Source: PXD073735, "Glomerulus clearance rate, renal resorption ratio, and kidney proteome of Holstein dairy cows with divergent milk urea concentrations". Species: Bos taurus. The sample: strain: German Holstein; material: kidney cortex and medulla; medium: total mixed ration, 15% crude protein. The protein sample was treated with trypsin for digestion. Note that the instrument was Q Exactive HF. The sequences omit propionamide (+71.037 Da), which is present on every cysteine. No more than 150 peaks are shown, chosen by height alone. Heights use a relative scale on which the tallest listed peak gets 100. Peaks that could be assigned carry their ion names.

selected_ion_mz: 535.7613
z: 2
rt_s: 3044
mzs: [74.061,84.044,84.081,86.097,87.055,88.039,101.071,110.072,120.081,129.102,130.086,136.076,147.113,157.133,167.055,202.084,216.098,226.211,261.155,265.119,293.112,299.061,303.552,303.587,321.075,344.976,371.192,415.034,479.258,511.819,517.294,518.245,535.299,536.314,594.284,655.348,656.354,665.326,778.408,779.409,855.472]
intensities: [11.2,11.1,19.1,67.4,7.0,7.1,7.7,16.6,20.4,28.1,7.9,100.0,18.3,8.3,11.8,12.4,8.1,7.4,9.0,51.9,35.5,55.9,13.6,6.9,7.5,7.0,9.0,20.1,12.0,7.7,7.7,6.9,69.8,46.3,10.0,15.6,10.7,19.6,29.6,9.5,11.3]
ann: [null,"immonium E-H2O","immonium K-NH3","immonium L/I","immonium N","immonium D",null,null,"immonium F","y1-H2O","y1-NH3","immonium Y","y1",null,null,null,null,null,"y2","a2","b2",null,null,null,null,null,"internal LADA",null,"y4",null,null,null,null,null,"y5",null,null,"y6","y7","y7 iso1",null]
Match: YELADAFNK
Estimated confidence: 99%
Other contenders: -
Mods: none | Molecular formula: C49H71N11O16 | Precursor error: +0.0 ppm | Share of listed intensity explained: 56% | Cleavages seen: 6 of 8 | Taxon: Bos taurus | Measured neutral mass: 1069.508 Da